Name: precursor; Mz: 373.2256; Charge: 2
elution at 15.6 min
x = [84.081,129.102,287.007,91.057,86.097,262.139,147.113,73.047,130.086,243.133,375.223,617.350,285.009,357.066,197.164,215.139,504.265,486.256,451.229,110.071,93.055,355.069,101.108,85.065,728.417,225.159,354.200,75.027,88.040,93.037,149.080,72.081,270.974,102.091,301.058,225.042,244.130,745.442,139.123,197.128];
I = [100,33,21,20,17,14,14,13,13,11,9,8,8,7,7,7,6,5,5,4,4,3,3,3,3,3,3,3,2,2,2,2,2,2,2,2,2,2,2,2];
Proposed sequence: TVLGLDK, favoured, 70%; AIVSLDK, outside chance, 20%
Observed mass: 744.437 Da
Fragment annotation, taking the likeliest candidate: immonium V at 72.08, immonium K-NH3 at 84.08, immonium L/I at 86.10, immonium D at 88.04, immonium K at 101.11, y1-H2O at 129.10, y1-NH3 at 130.09, y1 at 147.11, y2-H2O at 244.13, y2 at 262.14, y3 at 375.22, parent at 745.44

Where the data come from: organism=Schistosoma mansoni. Experimental condition: material: male posterior third (back end); time: adult, 45 days after mouse infection; sex: male. Peptides were produced with trypsin as the protease.